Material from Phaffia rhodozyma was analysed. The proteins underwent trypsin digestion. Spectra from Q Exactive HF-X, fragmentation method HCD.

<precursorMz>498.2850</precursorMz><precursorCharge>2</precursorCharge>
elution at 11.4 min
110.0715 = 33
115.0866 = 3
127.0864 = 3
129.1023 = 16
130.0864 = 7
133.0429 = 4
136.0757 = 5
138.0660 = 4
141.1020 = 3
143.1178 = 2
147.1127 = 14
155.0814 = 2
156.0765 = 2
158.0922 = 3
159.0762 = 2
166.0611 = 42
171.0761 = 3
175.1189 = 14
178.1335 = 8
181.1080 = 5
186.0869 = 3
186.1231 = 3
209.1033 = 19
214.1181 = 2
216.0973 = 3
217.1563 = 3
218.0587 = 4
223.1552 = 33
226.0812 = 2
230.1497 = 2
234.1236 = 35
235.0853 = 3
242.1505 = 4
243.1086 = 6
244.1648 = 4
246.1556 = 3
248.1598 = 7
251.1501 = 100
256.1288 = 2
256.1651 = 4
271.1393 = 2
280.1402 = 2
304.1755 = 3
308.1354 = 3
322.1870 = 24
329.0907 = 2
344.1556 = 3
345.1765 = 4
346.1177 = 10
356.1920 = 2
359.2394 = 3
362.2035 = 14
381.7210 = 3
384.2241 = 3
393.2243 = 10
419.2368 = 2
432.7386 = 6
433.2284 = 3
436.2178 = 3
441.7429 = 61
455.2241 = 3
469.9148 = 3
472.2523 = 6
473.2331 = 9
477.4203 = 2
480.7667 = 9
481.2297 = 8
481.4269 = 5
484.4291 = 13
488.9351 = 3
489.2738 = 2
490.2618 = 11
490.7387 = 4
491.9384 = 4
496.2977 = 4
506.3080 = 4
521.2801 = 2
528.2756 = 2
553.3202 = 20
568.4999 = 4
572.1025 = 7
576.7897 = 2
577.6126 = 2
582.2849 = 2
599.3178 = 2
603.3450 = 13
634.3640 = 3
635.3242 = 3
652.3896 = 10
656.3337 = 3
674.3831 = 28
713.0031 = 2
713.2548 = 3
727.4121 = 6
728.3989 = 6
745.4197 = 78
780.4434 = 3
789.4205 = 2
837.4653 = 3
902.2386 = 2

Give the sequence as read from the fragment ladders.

Neutral precursor mass: 994.555 Da, from m/z 498.2850 at charge 2+.

y series, reading in from the C-terminus, initial value water plus a proton (19.018):
y1 147.1127: +128.0949 = K
y2 248.1598: +101.0471 = T
y3 362.2035: +114.0437 = N
y4 490.2618: +128.0583 = Q
y5 603.3450: +113.0832 = L/I
y6 674.3831: +71.0381 = A
y7 745.4197: +71.0366 = A
Last y ion to whole peptide (MH+): 250.14 = perhaps H + L/I (order unknown)

b ions: N-terminus first, starting mass one proton (1.007):
b2 251.1501: +250.1428 = perhaps H + L/I (order unknown)
b3 322.1870: +71.0369 = A
b4 393.2243: +71.0373 = A
b5 506.3080: +113.0837 = L/I
b6 634.3640: +128.0560 = Q
Mass difference, last b ion to MH+ minus H2O: 343.19 = a gap, left open

The steps fix (250.1428 Da)AALQNTK, where a mass stands for residues that they leave open. I and L are not distinguished.

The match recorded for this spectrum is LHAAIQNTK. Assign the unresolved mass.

250.1428 = LH (calculated 250.143)
Its calculated mass is 994.556 Da, and the precursor gives 994.555.

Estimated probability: 0.99
Fragment annotation: 147.1127 = y1 | 248.1598 = y2 | 362.2035 = y3 | 490.2618 = y4 | 603.3450 = y5 | 674.3831 = y6 | 745.4197 = y7 | 441.7429 = y8²⁺ | 251.1501 = b2 | 322.1870 = b3 | 393.2243 = b4 | 506.3080 = b5 | 634.3640 = b6 | 129.1023 = y1-H2O | 130.0864 = y1-NH3 | 230.1497 = y2-H2O | 345.1765 = y3-NH3 | 472.2523 = y4-H2O | 473.2331 = y4-NH3 | 727.4121 = y7-H2O | 728.3989 = y7-NH3 | 432.7386 = y8-H2O²⁺ | 433.2284 = y8-NH3²⁺ | 304.1755 = b3-H2O | 223.1552 = a2 | 181.1080 = int(HA-CO) | 209.1033 = int(HA) | 216.0973 = int(NT) | 242.1505 = int(IQ) | 243.1086 = int(QN) | 256.1651 = int(AAI) | 280.1402 = int(HAA) | 344.1556 = int(QNT) | 356.1920 = int(IQN) | 384.2241 = int(AAIQ) | 110.0715 = imm. H